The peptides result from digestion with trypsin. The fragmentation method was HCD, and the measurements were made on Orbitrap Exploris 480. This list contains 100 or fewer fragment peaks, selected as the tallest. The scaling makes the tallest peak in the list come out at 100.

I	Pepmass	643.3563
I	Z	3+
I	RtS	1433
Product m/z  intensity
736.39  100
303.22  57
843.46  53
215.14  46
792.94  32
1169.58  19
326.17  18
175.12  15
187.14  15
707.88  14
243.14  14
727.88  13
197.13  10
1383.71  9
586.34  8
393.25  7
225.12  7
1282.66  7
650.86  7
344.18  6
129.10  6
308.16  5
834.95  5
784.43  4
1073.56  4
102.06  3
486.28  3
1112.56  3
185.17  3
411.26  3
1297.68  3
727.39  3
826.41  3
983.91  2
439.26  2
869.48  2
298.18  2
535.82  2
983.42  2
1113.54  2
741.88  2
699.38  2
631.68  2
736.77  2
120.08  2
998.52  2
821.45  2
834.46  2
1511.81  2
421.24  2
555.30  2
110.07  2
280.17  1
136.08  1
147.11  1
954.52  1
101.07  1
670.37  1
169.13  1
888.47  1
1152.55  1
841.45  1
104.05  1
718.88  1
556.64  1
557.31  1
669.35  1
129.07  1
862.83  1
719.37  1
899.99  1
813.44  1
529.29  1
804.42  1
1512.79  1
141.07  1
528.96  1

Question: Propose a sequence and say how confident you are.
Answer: ELTLGNETVLFRHDKR
Assignment confidence: 90%

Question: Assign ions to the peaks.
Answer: 736.39 y12^2; 303.22 y2; 843.46 y14^2; 215.14 a2; 792.94 y13^2; 326.17 b3-18; 175.12 y1; 707.88 y11^2; 243.14 b2; 727.88 y12-17^2; 586.34 y9^2; 225.12 b2-18; 650.86 y10^2; 344.18 b3; 834.95 y14-17^2; 784.43 y13-17^2; 102.06 a1; 486.28 y7^2; 727.39 y12-18^2; 439.26 b4-18; 535.82 y8^2; 699.38 y11-17^2; 120.08 imm F; 834.46 y14-18^2; 555.30 y4; 110.07 imm H; 954.52 y7-17; 841.45 y6-17; 529.29 y13^3 iso1; 804.42 b14-18^2; 528.96 y13^3